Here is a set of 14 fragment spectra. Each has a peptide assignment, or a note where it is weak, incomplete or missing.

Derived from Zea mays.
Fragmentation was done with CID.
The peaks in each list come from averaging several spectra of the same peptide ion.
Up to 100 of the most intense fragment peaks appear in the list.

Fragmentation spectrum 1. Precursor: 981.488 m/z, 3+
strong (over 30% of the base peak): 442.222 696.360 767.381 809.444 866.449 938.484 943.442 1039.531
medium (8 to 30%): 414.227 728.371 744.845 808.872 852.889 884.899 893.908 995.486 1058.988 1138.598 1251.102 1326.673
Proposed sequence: GLN(+0.98)GVPDIVEC(+57.02)SFVQSTVTELPFFASK
Probability: 0.90
Modified residues: deamidation on N3 and carbamidomethylation on C11 | Backbone bonds with an ion: 10 of 26
Peaks accounted for: 414.227 a5, 442.222 b5, 696.360 y6, 767.381 b8, 809.444 y7, 866.449 b9, 938.484 y8, 995.486 b10, 1039.531 y9, 1138.598 y10, 1251.102 y22 2+, 1326.673 y12

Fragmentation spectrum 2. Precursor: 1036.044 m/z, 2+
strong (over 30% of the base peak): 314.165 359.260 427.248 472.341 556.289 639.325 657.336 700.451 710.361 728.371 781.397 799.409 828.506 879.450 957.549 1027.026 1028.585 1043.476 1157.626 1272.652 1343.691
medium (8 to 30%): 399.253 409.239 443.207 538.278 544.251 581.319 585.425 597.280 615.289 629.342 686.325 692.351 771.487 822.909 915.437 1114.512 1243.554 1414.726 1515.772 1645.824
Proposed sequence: EALIETAADEAEGADILLVK
Probability: 0.99
Modified residues: none | Backbone bonds with an ion: 15 of 19
Peaks accounted for: 314.165 b3, 359.260 y3, 399.253 a4, 409.239 b4-H2O, 427.248 b4, 472.341 y4, 538.278 b5-H2O, 556.289 b5, 585.425 y5, 629.342 a6, 639.325 b6-H2O, 657.336 b6, 700.451 y6, 710.361 b7-H2O, 728.371 b7, 771.487 y7, 781.397 b8-H2O, 799.409 b8, 822.909 y16 2+, 828.506 y8, 879.450 y17 2+, 957.549 y9, 1027.026 precursor-H2O 2+, 1028.585 y10, 1043.476 b10, 1114.512 b11, 1157.626 y11, 1243.554 b12, 1272.652 y12, 1343.691 y13, 1414.726 y14, 1515.772 y15

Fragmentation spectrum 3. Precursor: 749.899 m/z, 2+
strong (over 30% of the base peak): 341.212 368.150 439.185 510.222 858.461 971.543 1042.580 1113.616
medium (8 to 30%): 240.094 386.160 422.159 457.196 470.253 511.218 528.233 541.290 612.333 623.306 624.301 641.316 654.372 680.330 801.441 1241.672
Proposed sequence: EQQAALGFLAEPPK
Probability: 0.99
Modified residues: none | Backbone bonds with an ion: 10 of 13
Peaks accounted for: 240.094 b2-H2O, 341.212 y3, 368.150 b3-H2O, 386.160 b3, 439.185 b4-H2O, 457.196 b4, 470.253 y4, 510.222 b5-H2O, 511.218 b5-H2O isotope, 528.233 b5, 541.290 y5, 612.333 y12-H2O 2+, 623.306 b6-H2O, 624.301 b6-H2O isotope, 641.316 b6, 654.372 y6, 680.330 b7-H2O, 801.441 y7, 858.461 y8, 971.543 y9, 1042.580 y10, 1113.616 y11, 1241.672 y12

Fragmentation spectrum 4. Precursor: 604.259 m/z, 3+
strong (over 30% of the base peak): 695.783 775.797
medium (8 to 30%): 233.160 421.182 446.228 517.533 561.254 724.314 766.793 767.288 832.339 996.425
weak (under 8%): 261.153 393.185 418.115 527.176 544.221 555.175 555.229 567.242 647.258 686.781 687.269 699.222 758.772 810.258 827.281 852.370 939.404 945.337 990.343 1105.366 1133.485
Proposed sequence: FIC(+57.02)PC(+57.02)HGSQYN(+0.98)NQGK
Probability: 0.90
Runners-up: FIC(+57.02)PC(+57.02)HGSQYNN(+0.98)QGK 0.05
Too few site-determining ions to place the modification firmly.
Modified residues: carbamidomethylation on C3, carbamidomethylation on C5 and deamidation on N11 | Backbone bonds with an ion: 11 of 14
Peaks accounted for (best match): 233.160 a2, 261.153 b2, 393.185 a3, 418.115 int. C(+57.02)PC(+57.02), 421.182 b3, 446.228 y4, 517.533 y13 3+, 544.221 b9 2+, 555.175 int. C(+57.02)PC(+57.02)H, 555.229 y14 3+, 561.254 y5, 567.242 y10 2+, 647.258 y11 2+, 686.781 y12-H2O 2+, 687.269 y12-NH3 2+, 695.783 y12 2+, 724.314 y6, 766.793 y13-H2O 2+, 767.288 y13-NH3 2+, 775.797 y13 2+, 832.339 y14 2+, 852.370 y7, 939.404 y8, 996.425 y9, 1133.485 y10

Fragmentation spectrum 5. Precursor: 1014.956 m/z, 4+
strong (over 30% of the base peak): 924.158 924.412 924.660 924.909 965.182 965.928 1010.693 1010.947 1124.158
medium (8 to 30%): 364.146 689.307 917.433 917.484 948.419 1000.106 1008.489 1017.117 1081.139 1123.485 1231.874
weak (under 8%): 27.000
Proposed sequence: EAYPDIQMISNC(+57.02)DGSSRPLDHPADLYDFHVYTDSK
Probability: 0.60
Peaks accounted for: 364.146 b3, 689.307 b6, 924.158 y32 4+, 924.412 y32 4+ isotope, 924.660 y32 4+ 2nd isotope, 924.909 y32 4+ 3rd isotope, 948.419 b8, 1010.693 precursor-NH3 4+, 1010.947 precursor-NH3 4+ isotope, 1123.485 y29 3+, 1231.874 y32 3+

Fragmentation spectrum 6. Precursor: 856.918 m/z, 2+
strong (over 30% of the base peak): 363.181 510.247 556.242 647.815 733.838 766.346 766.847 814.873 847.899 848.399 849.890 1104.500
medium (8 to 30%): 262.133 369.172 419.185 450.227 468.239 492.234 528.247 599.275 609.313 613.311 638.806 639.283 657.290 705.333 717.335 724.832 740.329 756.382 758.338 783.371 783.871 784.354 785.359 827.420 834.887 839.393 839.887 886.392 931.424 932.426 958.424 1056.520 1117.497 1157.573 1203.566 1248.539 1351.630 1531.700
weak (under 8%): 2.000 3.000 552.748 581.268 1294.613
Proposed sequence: FVGDHTTQAFVFTDK
Probability: 0.99
Modified residues: none | Backbone bonds with an ion: 13 of 14
Peaks accounted for: 262.133 y2, 363.181 y3, 419.185 b4, 492.234 y4-H2O, 510.247 y4, 528.247 a5, 552.748 b10 2+, 556.242 b5, 609.313 y5, 638.806 y11-H2O 2+, 639.283 b6-H2O, 647.815 y11 2+, 657.290 b6, 705.333 y12 2+, 717.335 b13-H2O 2+, 724.832 y13-H2O 2+, 733.838 y13 2+, 740.329 b7-H2O, 756.382 y6, 758.338 b7, 783.371 y14 2+, 783.871 y14 2+ isotope, 827.420 y7, 847.899 precursor-H2O 2+, 848.399 precursor-NH3 2+, 886.392 b8, 1056.520 y9, 1104.500 b10, 1157.573 y10, 1203.566 b11, 1294.613 y11

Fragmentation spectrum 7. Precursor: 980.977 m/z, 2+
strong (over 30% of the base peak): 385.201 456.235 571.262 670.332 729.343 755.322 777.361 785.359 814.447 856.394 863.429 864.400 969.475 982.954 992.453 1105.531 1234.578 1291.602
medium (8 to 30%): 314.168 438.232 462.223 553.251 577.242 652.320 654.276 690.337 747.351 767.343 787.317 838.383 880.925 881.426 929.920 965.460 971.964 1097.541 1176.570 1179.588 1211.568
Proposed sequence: EALAADVDAIQSSIDESAR
Probability: 0.99
Modified residues: none | Backbone bonds with an ion: 14 of 18
Peaks accounted for: 314.168 b3, 385.201 b4, 438.232 b5-H2O, 456.235 b5, 462.223 y4, 553.251 b6-H2O, 571.262 b6, 577.242 y5, 652.320 b7-H2O, 670.332 b7, 690.337 y6, 767.343 b8-H2O, 777.361 y7, 785.359 b8, 838.383 b9-H2O, 856.394 b9, 864.400 y8, 880.925 y17 2+, 881.426 y17 2+ isotope, 969.475 b10, 971.964 precursor-H2O 2+, 992.453 y9, 1097.541 b11, 1105.531 y10, 1176.570 y11, 1291.602 y12

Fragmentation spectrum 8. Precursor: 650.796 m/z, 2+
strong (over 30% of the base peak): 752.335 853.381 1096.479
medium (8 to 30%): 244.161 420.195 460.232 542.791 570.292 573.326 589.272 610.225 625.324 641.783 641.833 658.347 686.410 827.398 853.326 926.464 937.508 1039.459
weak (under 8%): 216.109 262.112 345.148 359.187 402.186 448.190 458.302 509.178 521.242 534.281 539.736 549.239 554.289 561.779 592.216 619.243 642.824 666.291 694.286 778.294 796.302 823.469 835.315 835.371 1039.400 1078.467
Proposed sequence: GFGWTYETDPK
Probability: 0.99
Modified residues: none | Backbone bonds with an ion: 8 of 10
Peaks accounted for: 244.161 y2, 262.112 b3, 345.148 int. GWT, 359.187 y3, 420.195 a4, 448.190 b4, 460.232 y4, 509.178 int. YETD, 521.242 a5, 539.736 y9-H2O 2+, 549.239 b5, 589.272 y5, 641.783 precursor-H2O 2+, 694.286 b6-H2O, 752.335 y6, 835.371 y7-H2O, 853.381 y7, 1039.400 b9-H2O, 1039.459 y8, 1078.467 y9-H2O, 1096.479 y9

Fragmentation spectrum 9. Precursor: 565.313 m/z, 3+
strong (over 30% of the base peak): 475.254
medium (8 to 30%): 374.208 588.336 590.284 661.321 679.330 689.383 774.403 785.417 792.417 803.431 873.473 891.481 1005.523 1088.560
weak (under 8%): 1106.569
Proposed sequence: EELVHALVNTLTGAAR
Probability: 0.90
Modified residues: none | Backbone bonds with an ion: 7 of 15
Peaks accounted for: 374.208 y4, 475.254 y5, 588.336 y6, 590.284 b5-H2O, 661.321 b6-H2O, 679.330 b6, 689.383 y7, 774.403 b7-H2O, 785.417 y8-H2O, 792.417 b7, 803.431 y8, 873.473 b8-H2O, 891.481 b8, 1005.523 b9, 1088.560 b10-H2O, 1106.569 b10

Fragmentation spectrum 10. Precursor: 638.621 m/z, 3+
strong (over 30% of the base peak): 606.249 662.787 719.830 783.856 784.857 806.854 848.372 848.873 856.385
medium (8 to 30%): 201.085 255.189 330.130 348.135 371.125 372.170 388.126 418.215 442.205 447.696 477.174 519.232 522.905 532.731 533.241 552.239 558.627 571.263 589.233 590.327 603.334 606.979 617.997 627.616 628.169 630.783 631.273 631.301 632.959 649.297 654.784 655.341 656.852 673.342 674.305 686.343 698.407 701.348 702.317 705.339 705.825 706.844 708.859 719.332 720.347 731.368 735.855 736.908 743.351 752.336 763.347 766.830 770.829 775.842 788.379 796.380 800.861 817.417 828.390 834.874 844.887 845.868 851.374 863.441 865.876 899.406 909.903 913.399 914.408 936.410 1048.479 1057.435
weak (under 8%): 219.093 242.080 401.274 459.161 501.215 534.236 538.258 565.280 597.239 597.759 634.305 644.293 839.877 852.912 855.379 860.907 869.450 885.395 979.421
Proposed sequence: GHGVWHFDQM(+15.99)LLEEEA
Probability: 0.99
Modified residues: oxidation on M10 | Backbone bonds with an ion: 8 of 15 | Taxon: Zea mays
Peaks accounted for: 201.085 y2-H2O, 219.093 y2, 330.130 y3-H2O, 348.135 y3, 372.170 int. LEE, 388.126 int. EEE, 459.161 y4-H2O, 477.174 y4, 501.215 int. LEEE, 519.232 b5-H2O, 532.731 b9 2+, 533.241 b9 2+ isotope, 597.239 b10-H2O 2+, 606.249 b10 2+, 662.787 b11 2+, 674.305 b6, 719.332 b12 2+, 783.856 b13 2+, 848.372 b14 2+, 848.873 b14 2+ isotope, 851.374 y14-H2O 2+, 936.410 b8

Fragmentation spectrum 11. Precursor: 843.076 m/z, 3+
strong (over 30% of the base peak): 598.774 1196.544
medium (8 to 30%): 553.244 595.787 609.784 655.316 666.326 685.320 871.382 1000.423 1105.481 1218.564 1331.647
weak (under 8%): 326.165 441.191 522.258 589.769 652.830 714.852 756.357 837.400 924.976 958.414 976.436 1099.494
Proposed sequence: FFTIHGSADEIIPVEDAYEFAR
Probability: 0.90
Modified residues: none | Backbone bonds with an ion: 10 of 21
Peaks accounted for: 326.165 int. PVE, 441.191 int. PVED, 522.258 y4, 553.244 b10 2+, 589.769 y10-H2O 2+, 598.774 y10 2+, 609.784 b11 2+, 655.316 y11 2+, 666.326 b12 2+, 685.320 y5, 714.852 b13 2+, 756.357 y6, 871.382 y7, 976.436 b9, 1000.423 y8, 1099.494 y9, 1105.481 b10, 1196.544 y10, 1218.564 b11, 1331.647 b12

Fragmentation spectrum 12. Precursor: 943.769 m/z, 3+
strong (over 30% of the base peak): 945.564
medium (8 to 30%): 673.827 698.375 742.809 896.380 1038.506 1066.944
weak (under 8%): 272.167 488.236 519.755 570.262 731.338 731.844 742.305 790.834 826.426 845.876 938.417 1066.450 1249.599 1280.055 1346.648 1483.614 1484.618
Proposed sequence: GERPDDIQDINDDPPNPDQPISEPR
Probability: 0.90
Modified residues: none | Backbone bonds with an ion: 9 of 24
Peaks accounted for: 272.167 y2, 488.236 y4, 519.755 y9 2+, 570.262 b10 2+, 673.827 y12 2+, 698.375 y6, 731.338 y13 2+, 731.844 y13 2+ isotope, 742.305 b13 2+, 742.809 b13 2+ isotope, 790.834 b14 2+, 826.426 y7, 845.876 y15 2+, 896.380 b16 2+, 1038.506 y9, 1066.450 b19 2+, 1066.944 b19 2+ isotope, 1249.599 y11, 1346.648 y12, 1483.614 b13, 1484.618 b13 isotope

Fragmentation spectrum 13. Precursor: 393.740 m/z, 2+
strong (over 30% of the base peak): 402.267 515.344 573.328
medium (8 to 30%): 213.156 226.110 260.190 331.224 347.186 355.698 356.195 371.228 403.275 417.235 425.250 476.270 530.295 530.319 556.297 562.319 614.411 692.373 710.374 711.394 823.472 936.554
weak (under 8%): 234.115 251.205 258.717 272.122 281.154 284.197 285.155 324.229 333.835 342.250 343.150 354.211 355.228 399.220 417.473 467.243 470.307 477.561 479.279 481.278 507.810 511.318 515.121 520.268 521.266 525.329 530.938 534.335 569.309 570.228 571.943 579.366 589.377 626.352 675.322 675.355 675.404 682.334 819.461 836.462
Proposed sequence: GDVLAALK
Probability: 0.99
Modified residues: none | Backbone bonds with an ion: 5 of 7
Peaks accounted for: 260.190 y2, 272.122 b3, 284.197 int. VLA, 331.224 y3, 355.228 int. VLAA, 399.220 int. DVLA, 402.267 y4, 403.275 y4 isotope, 515.344 y5, 614.411 y6

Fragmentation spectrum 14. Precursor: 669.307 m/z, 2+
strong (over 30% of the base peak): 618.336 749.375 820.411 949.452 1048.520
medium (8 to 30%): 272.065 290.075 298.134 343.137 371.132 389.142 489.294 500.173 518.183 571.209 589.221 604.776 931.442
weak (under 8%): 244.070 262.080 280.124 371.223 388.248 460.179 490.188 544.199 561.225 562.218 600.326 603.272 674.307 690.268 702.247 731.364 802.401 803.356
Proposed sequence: EC(+57.02)VEAMETQLK
Probability: 0.99
Modified residues: carbamidomethylation on C2 | Backbone bonds with an ion: 8 of 10
Peaks accounted for: 262.080 a2, 272.065 b2-H2O, 290.075 b2, 371.132 b3-H2O, 371.223 y3-NH3, 388.248 y3, 389.142 b3, 460.179 int. C(+57.02)VEA, 489.294 y4, 490.188 a4, 500.173 b4-H2O, 518.183 b4, 561.225 a5, 571.209 b5-H2O, 589.221 b5, 600.326 y5-H2O, 604.776 y10 2+, 618.336 y5, 702.247 b6-H2O, 731.364 y6-H2O, 749.375 y6, 802.401 y7-H2O, 820.411 y7, 931.442 y8-H2O, 949.452 y8, 1048.520 y9